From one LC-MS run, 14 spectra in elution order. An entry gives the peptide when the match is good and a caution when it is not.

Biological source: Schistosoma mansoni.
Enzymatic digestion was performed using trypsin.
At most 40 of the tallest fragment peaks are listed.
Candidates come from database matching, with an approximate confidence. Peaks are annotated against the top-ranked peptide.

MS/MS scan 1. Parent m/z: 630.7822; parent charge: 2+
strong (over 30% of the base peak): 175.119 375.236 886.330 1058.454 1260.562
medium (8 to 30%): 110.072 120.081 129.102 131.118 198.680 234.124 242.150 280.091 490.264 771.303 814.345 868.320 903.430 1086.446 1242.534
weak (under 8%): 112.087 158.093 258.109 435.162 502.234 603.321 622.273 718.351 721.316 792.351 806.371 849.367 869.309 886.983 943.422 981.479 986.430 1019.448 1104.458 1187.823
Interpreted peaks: y1 +R 175.119; y3 +SI 375.236; y4 +D 490.264; y9 981.479; b2 +QE[Cation:Na] 280.091; b7 771.303; b8 +D 886.330; b10 +SI 1086.446; y1-NH3 158.093; b8-H2O 868.320; b8-NH3 869.309; a10 1058.454; precursor-NH3++ 622.273; precursor 1260.562; immonium H 110.072; immonium R-NH3 112.087
Putative peptide: QEHGAPEDSIR plus a sodium ion in place of a proton (+21.982 Da), site not determined (35%)

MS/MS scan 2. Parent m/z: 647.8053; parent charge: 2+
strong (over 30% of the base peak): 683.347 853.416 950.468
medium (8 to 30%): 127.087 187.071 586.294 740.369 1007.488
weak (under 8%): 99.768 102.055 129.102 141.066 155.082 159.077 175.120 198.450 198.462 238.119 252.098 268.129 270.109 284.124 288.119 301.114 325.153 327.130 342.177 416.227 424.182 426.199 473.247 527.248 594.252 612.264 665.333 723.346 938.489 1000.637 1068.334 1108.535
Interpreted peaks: y1 +R 175.120; y4 +PSG 416.227; y5 +G 473.247; y6 +P[Oxidation] 586.294; y7 +P 683.347; y7++ 342.177; y8 +G 740.369; y9 +P[Oxidation] 853.416; y10 +P 950.468; y11 +G 1007.488; y12 +T 1108.535; b2 +GE 187.071; b3 +T 288.119; b7 612.264; y7-H2O 665.333; y8-NH3 723.346; b3-H2O 270.109; b4-H2O 327.130; b5-H2O 424.182; b7-H2O 594.252; a2 159.077; internal GP-CO 127.087; internal GP 155.082; internal GPP[Oxidation] 268.129; internal GPP[Oxidation]G 325.153; immonium E 102.055
Putative peptide: GETGPP[Oxidation]GPP[Oxidation]GPSGR (75%)

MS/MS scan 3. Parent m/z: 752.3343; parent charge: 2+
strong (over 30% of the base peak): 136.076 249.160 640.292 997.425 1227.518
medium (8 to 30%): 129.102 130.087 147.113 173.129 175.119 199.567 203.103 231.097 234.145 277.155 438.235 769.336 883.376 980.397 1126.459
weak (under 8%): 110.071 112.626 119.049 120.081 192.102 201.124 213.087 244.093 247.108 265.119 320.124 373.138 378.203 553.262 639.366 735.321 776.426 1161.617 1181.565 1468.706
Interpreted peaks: y1 +K 147.113; y2 +S 234.145; y4 +GF 438.235; y5 +N[Deamidated] 553.262; y6 +S 640.292; y7 +E 769.336; y8 +N 883.376; y9 +N 997.425; y10 +E 1126.459; y11 +T 1227.518; b2 +LY 277.155; b3 +T 378.203; y1-H2O 129.102; y1-NH3 130.087; y9-NH3 980.397; a2 249.160; internal TE-CO 203.103; internal TE-H2O 213.087; internal TE 231.097; internal EN 244.093; internal YT-H2O 247.108; internal YT 265.119; internal N[Deamidated]GF 320.124; immonium F 120.081; immonium Y 136.076
Putative peptide: LYTENNESN[Deamidated]GFSK (99%)
Monoisotopic mass: 1502.6525 Da
Explained intensity: 82%
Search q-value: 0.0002
Protein: SPFH domain / Band 7 family protein, putative (A0A3Q0KHL1)
Protein positions: 378-390

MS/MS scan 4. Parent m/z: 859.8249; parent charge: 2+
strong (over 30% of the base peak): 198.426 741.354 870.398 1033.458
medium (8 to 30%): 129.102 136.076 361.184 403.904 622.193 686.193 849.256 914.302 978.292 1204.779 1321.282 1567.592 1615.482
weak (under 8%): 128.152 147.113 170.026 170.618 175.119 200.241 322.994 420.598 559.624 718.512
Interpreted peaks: y1 +R 175.119; y3 +EG 361.184; y7 741.354; y8 +E 870.398; y9 +Y 1033.458; b5 686.193; b6 +Y 849.256; b7 +E 978.292; b5-CH4SO 622.193; b7-CH4SO 914.302; immonium Y 136.076
Putative peptide: C[Pyro-carbamidomethyl]EM[Oxidation]EHYEPPADEGR (35%)

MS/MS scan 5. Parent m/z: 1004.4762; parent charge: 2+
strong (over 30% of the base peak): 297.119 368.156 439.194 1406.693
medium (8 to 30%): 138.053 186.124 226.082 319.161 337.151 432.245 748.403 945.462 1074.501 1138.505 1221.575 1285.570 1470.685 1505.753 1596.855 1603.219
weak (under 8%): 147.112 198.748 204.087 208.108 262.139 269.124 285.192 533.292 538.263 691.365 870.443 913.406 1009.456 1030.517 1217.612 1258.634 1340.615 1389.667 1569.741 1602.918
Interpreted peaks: y1 +K 147.112; y2 +D 262.139; y3 +G 319.161; y4 +L 432.245; y5 +T 533.292; y7 +GT 691.365; y10 +GNM[Oxidation] 1009.456; y11 +E 1138.505; y12 +F 1285.570; y14 +GK 1470.685; y15 +V 1569.741; b3 +AN[Ammonia-loss]G 226.082; b4 +A 297.119; b5 +A 368.156; b6 +A 439.194; b7 +V 538.263; b10 +GKF 870.443; y10-CH4SO 945.462; y11-CH4SO 1074.501; y12-CH4SO 1221.575; y14-CH4SO 1406.693; y15-CH4SO 1505.753; a4 269.124; internal GK 186.124; internal VGK 285.192
Putative peptide: AN[Ammonia-loss]GAAAVGKFEGNM[Oxidation]GTTLGDK (70%)

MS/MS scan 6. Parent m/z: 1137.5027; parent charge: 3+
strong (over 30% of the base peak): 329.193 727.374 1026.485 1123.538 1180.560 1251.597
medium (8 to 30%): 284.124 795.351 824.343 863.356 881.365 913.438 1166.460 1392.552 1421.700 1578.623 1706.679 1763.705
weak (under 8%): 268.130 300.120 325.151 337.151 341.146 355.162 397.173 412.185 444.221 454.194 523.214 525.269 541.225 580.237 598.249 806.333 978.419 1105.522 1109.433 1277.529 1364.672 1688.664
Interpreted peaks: y3 +GPR 329.193; y4 +D 444.221; y7 +P[Oxidation]GL 727.374; y9 +GE 913.438; y10 +P[Oxidation] 1026.485; y11 +P 1123.538; y12 +G 1180.560; y13 +A 1251.597; y14 +L 1364.672; y15 +G 1421.700; b3 +GPP[Oxidation] 268.130; b4 +G 325.151; b5 +S 412.185; b6 +E 541.225; b7 +G 598.249; b9 +PE 824.343; b10 +G 881.365; b11 +P 978.419; b14 +P[Oxidation]GE 1277.529; b15 +D 1392.552; b17 +GE 1578.623; b18 +Q 1706.679; b19 +G 1763.705; y11-H2O 1105.522; b6-H2O 523.214; b7-H2O 580.237; b9-H2O 806.333; b10-H2O 863.356; b18-H2O 1688.664; internal EGP 284.124; internal P[Oxidation]GE 300.120; internal GPEG 341.146; internal PP[Oxidation]GS 355.162; internal EGPP[Oxidation] 397.173; internal PEGLAG 525.269
Putative peptide: GPP[Oxidation]GSEGPEGPP[Oxidation]GEDGEQGPEGLAGPP[Oxidation]GEP[Oxidation]GLDGPR (70%)

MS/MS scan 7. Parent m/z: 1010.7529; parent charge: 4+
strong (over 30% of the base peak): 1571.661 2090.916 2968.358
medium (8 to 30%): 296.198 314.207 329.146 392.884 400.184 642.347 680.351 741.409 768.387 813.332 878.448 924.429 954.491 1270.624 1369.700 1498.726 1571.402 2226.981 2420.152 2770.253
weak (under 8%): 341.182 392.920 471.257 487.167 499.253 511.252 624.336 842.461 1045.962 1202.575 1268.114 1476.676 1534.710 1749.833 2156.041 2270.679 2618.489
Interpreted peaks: y7 813.332; y18 2090.916; y18++ 1045.962; y24 2770.253; y26 +PT 2968.358; b3 +IVT 314.207; b3-H2O 296.198; b7-H2O 642.347; b8-H2O 741.409; b9-H2O 842.461; internal PGFQIH 680.351
Putative peptide: IVTSTGTVTIVPTPGFQIHPPRPQ[Deamidated]PEC[Carbamidomethyl]ISDYC[Carbamidomethyl]SNGGR (45%)

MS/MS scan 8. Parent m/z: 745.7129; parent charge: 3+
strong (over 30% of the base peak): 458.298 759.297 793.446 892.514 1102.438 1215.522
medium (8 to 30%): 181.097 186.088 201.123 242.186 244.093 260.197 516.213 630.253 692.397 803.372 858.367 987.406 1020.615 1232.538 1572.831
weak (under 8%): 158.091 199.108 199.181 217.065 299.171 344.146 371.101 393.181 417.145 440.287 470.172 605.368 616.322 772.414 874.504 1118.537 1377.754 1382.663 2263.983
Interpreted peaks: y2 +LK 260.197; y4 +PT 458.298; y5 +F 605.368; y6 +S 692.397; y7 +T 793.446; y8 +V 892.514; y9 +K 1020.615; y12 +EDL 1377.754; b4 417.145; b5 +V 516.213; b6 +N 630.253; b7 +E 759.297; b8 +V 858.367; b9 +E 987.406; b10 +D 1102.438; b11 +L 1215.522; y2-H2O 242.186; y4-H2O 440.287; y8-H2O 874.504; a2 217.065; internal PT-H2O 181.097; internal PT 199.108; internal TV 201.123; internal NE 244.093; internal VED 344.146
Putative peptide: M[Oxidation]D[Dehydrated]ATVNEVEDLKVTSFPTLK (45%); or M[Oxidation]DAT[Dehydrated]VNEVEDLKVTSFPTLK (35%); or M[Oxidation]DATVNE[Dehydrated]VEDLKVTSFPTLK (10%)
The peaks do not settle the modification site.

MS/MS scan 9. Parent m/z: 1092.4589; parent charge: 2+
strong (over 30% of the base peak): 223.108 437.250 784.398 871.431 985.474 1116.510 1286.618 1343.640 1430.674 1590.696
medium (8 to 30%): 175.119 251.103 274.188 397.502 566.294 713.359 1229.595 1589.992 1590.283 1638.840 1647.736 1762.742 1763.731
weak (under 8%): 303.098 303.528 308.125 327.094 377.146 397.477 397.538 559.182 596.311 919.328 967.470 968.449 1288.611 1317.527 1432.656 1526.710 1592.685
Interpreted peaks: y1 +R 175.119; y2 +V 274.188; y3 +Y 437.250; y4 +E 566.294; y5 +F 713.359; y6 +A 784.398; y7 +S 871.431; y8 +N 985.474; y9 +M 1116.510; y10 +L 1229.595; y11 +G 1286.618; y12 +G 1343.640; y13 +S 1430.674; y14 +C[Carbamidomethyl] 1590.696; y15 +G 1647.736; y16 +N[Deamidated] 1762.742; b2 +SY 251.103; b3 +G 308.125; y8-H2O 967.470; y8-NH3 968.449; a2 223.108; y16 isotope 1763.731
Putative peptide: SYGNN[Deamidated]GC[Carbamidomethyl]SGGLMNSAFEYVR (85%)
Monoisotopic mass: 2182.9048 Da
Explained intensity: 87%
Protein: Cathepsin L3 (CL3, B4XC67)
Protein positions: 206-225

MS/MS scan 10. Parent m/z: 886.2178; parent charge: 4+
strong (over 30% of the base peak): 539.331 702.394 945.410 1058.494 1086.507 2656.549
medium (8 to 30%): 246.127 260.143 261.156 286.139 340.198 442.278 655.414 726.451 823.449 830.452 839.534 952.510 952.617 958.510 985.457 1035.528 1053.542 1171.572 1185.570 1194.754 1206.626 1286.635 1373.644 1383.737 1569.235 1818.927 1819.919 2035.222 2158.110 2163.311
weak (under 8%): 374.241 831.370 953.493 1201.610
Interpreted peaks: y4 442.278; y5 +P 539.331; y6 +Y 702.394; y7 +Q 830.452; y8 +Q 958.510; y10 +TF 1206.626; y15 1818.927; y18 +PNK 2158.110; b8 831.370; b9 +N 945.410; b10 +I 1058.494; b11 +L 1171.572; b13 +LV 1383.737; a2 246.127; internal PNK 340.198; y15 isotope 1819.919
Putative peptide: C[Carbamidomethyl]IKN[Deamidated]GDAANILLVPNKPLC[Carbamidomethyl]LETFQQYPPLGR via the M+1 peak (85%)
Monoisotopic mass: 3539.8269 Da
Explained intensity: 53%

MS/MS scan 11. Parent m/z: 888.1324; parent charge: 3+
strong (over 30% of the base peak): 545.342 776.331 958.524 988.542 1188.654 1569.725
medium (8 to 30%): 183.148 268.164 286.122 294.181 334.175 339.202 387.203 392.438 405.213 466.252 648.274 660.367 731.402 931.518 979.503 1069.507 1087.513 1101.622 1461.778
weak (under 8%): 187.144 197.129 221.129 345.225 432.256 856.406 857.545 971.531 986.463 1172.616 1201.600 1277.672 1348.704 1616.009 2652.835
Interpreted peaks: y3 +GLR 345.225; y4 +S 432.256; y5 +I 545.342; y6 +D 660.367; y7 +A 731.402; y9 +SL 931.518; y10 +G 988.542; y11 +L 1101.622; y12 +S 1188.654; y15 +SSV 1461.778; b6 648.274; b7 +Q 776.331; b9 +PL 986.463; b10 +T 1087.513; b10-H2O 1069.507; internal QPL 339.202
Putative peptide: GGRDFDQPLTISSVSLGSLADISGLR via the M+1 peak (99%)
Monoisotopic mass: 2660.3770 Da
Explained intensity: 60%
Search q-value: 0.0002
Protein: Putative lim domain (A0A3Q0KQT0)
Protein positions: 22-47

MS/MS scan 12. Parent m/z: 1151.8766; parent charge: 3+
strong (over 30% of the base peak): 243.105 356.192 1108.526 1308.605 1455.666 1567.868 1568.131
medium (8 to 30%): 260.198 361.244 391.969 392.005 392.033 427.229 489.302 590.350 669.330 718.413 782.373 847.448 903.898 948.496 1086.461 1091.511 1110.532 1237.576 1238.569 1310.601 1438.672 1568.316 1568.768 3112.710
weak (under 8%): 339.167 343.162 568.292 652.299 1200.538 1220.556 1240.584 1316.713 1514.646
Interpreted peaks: y2 +IK 260.198; y3 +T 361.244; y4 +Q 489.302; y5 +T 590.350; y6 +Q 718.413; y7 +E 847.448; y8 +T 948.496; y9 +C[Carbamidomethyl] 1108.526; y10 +E 1237.576; y11 +A 1308.605; y12 +F 1455.666; y13 +L 1568.768; b2 +NQ 243.105; b3 +L 356.192; b4 +A 427.229; b6 +NQ 669.330; b9 +C[Carbamidomethyl]QE 1086.461; y9-NH3 1091.511; y10-NH3 1220.556; b3-NH3 339.167; b6-NH3 652.299; internal LDN 343.162
Putative peptide: NQLANQC[Carbamidomethyl]QEIQSQLDNLFAEC[Carbamidomethyl]TEQTQTIK via the M+1 peak (95%)
Monoisotopic mass: 3451.5984 Da
Explained intensity: 62%
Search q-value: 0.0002
Protein: Paramyosin (A0A3Q0KEE5)
Protein positions: 338-366

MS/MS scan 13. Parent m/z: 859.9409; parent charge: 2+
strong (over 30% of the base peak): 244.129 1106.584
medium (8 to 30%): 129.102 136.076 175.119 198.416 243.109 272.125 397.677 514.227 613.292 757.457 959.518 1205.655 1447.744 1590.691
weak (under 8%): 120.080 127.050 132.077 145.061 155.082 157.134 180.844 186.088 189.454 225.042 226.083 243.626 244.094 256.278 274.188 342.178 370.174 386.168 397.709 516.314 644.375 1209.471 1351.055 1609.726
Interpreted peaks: y1 +R 175.119; y2 +V 274.188; y4 +EL 516.314; y5 +Q 644.375; y6 +I 757.457; y8 +SD 959.518; y9 +F 1106.584; y10 +V 1205.655; y12 +NQ 1447.744; b2 +[Carbamidomethyl]-DV 272.125; b3 +N 386.168; b4 +Q 514.227; b5 +V 613.292; a1 145.061; a2 244.129; internal NQ 243.109; internal VNQ 342.178; immonium F 120.080
Putative peptide: [Carbamidomethyl]-DVNQVFSDIQELVR (70%)

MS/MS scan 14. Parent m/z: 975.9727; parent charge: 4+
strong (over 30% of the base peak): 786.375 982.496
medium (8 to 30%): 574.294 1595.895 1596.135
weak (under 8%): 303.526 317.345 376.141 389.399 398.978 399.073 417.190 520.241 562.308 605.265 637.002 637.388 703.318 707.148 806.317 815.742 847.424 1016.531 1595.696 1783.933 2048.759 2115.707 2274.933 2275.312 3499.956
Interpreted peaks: y5 574.294; y7 +PD 786.375; y9 +PV 982.496; b4 520.241; b7 +VDI 847.424
Putative peptide: DYQLVDIKDGFLSLM[Oxidation]GEDLNMFEDIPVPDNEVGR via the M+1 peak (30%); or DYQLVDIKDGFLSLMGEDLNM[Oxidation]FEDIPVPDNEVGR via the M+1 peak (30%)
The peaks do not settle the modification site.